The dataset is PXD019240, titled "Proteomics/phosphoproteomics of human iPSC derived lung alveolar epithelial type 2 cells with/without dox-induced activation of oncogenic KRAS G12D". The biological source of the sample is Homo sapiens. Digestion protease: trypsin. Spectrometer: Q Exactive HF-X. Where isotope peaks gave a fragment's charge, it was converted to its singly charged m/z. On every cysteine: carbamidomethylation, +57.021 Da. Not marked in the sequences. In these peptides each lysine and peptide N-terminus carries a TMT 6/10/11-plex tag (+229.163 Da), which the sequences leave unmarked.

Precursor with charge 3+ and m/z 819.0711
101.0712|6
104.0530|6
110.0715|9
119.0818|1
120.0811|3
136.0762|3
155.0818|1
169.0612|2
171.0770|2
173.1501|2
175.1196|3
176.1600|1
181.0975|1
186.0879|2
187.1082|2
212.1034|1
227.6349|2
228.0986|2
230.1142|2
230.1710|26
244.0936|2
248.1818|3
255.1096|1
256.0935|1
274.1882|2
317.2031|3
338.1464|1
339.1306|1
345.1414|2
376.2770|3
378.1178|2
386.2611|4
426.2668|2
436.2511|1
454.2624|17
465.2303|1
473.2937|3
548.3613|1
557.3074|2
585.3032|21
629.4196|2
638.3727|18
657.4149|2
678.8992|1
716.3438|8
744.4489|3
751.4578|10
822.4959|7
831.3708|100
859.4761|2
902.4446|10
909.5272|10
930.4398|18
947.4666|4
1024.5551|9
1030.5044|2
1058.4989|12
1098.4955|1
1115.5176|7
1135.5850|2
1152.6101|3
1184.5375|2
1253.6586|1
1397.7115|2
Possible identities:
  SHMMDVQGSTQDSAIKDF (99%)
Formula: C98[13C]8H169N25[15N]2O35S2
Monoisotopic mass: 2454.1925 Da
Mass error: -0.4 ppm
Cleavages seen: 15 of 17
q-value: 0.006
From protein: Protein disulfide-isomerase A4 (PDIA4, P13667)
Organism: Homo sapiens
Peptide ends: one end was not made by the enzyme
Order not shown by the fragments: K16-F18
Interpreted peaks:
b5	831.3708
cleaved tag	230.1710
b3	585.3032
b6	930.4398
y3	638.3727
b2	454.2624
b7	1058.4989
y4	751.4578
y6	909.5272
a6	902.4446
y7	1024.5551
imm(H)	110.0715
b4	716.3438
b8	1115.5176
y5	822.4959
imm(M)	104.0530
imm(Q)	101.0712
b1	317.2031
imm(F)	120.0811
int. KD	473.2937
y8	1152.6101
a3	557.3074
b9-H2O	1184.5375
int. TQD	345.1414
int. QG	186.0879
y11	1397.7115
a7	1030.5044
y8-NH3	1135.5850
int. TQ	230.1142
a2	426.2668
b2^2	227.6349
int. MMD	378.1178
int. SAIK	629.4196
int. AIKD	657.4149
int. QD	244.0936
int. TQ-H2O	212.1034
b8-NH3	1098.4955
y9	1253.6586
b2-H2O	436.2511